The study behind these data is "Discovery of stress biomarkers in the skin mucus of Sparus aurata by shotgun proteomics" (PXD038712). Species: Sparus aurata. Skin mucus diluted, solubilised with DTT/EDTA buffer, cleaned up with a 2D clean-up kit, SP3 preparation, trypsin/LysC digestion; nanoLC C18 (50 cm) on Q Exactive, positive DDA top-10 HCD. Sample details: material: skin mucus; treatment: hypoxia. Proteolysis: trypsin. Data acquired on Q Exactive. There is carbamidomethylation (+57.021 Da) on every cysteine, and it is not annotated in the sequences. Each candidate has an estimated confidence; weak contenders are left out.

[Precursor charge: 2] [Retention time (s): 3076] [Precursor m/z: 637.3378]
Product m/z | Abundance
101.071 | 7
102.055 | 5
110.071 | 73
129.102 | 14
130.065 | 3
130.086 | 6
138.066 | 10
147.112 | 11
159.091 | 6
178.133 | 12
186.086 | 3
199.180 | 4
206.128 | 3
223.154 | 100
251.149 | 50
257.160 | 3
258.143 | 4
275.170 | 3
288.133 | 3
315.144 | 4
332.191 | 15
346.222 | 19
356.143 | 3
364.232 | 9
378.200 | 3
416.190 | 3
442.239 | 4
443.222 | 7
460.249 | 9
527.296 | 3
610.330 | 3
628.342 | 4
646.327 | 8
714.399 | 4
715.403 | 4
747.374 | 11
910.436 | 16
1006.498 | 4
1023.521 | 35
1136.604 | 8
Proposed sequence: HIIYTWQGQK
ID confidence: 0.99
Modifications: none
Mass error: -0.4 ppm
Bond coverage: 9 of 9
Organism: Sparus aurata
Order not shown by the fragments: none
Fragment matches:
y1: 147.112
y2: 275.170
y3: 332.191
y4: 460.249
y5: 646.327
y6: 747.374
y7: 910.436
y8: 1023.521
y9: 1136.604
b2: 251.149
b3: 364.232
b4: 527.296
b5: 628.342
y1-H2O: 129.102
y1-NH3: 130.086
y2-H2O: 257.160
y2-NH3: 258.143
y4-H2O: 442.239
y4-NH3: 443.222
y8-NH3: 1006.498
b3-H2O: 346.222
b5-H2O: 610.330
a2: 223.154
QG internal: 186.086
TW internal: 288.133
WQ internal: 315.144
IYT internal: 378.200
TWQ internal: 416.190
Imm-Q: 101.071
Imm-H: 110.071
Imm-W: 159.091